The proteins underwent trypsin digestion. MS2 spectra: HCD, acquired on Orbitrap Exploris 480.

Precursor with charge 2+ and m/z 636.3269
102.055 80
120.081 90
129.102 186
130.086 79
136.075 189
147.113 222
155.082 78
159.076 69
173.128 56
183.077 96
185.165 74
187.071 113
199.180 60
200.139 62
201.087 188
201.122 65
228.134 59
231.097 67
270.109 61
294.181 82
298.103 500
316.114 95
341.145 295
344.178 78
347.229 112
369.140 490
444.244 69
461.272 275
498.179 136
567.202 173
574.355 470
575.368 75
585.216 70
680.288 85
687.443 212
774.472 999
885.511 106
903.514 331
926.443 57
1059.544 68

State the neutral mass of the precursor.
Multiplying (m/z − 1.00728) by 2 gives a neutral mass of 1270.639 Da.

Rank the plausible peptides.
- (pyro)-QADAESIINSLK, 99%

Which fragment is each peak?
y1 at 147.113; y3 at 347.229; y4 at 461.272; y5 at 574.355; y6 at 687.443; y7 at 774.472; y8 at 903.514; b2 at 183.077; b3 at 298.103; b4 at 369.140; b5 at 498.179; b6 at 585.216; y1-H2O at 129.102; y1-NH3 at 130.086; y4-NH3 at 444.244; y8-H2O at 885.511; b6-H2O at 567.202; b7-H2O at 680.288; a2 at 155.082; a3 at 270.109; a4 at 341.145; int(AD-CO) at 159.076; int(SI-CO) at 173.128; int(AD) at 187.071; int(IN-CO) at 200.139; int(AE) at 201.087; int(SI) at 201.122; int(IN) at 228.134; int(DAE) at 316.114; immonium E at 102.055

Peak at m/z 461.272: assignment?
The peak at m/z 461.272 is the ion y4, which here means the last 4 residues (NSLK), charge 1+.

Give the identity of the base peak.
m/z 774.472 is y7: the last 7 residues (SIINSLK), charge 1+.

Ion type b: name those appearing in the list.
b2, b3, b4, b5 and b6.